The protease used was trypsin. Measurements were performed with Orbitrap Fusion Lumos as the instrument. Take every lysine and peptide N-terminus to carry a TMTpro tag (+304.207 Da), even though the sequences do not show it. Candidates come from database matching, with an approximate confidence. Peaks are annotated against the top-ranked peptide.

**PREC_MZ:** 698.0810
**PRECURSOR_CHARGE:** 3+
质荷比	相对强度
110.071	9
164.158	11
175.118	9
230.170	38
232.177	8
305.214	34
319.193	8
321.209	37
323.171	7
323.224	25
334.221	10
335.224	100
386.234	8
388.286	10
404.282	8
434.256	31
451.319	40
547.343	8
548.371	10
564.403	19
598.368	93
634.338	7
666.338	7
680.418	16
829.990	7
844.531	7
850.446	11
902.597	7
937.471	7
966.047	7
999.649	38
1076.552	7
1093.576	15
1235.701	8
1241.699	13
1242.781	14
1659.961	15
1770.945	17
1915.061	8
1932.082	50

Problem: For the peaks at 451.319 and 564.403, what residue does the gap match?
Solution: Gap of 113.084 observed, consistent with residue mass 113.084 for leucine or isoleucine (L/I).

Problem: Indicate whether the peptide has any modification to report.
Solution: No, none to report.

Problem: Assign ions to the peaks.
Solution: y1+ at 451.319; y2+ at 564.403; y5+ at 902.597; y6+ at 999.649; y8+ at 1242.781; y12++ at 829.990; b1+ at 434.256; b2+ at 547.343; b5+ at 850.446; b6+ at 937.471; b7+ at 1093.576; b7-NH3+ at 1076.552; internal PPQ at 323.171; whole tag at 305.214

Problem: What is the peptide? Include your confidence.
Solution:
1. EISSESRPPQILK (0.99)

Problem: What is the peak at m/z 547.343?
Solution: m/z 547.343, ion b2+, the first 2 residues (EI), charge 1+.

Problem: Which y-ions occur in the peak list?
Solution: y1, y2, y5, y6, y8 and y12.

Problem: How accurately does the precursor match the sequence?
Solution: From the calculated m/z, 698.0801, an error of +1.3 ppm follows.

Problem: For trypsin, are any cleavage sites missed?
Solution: None were missed.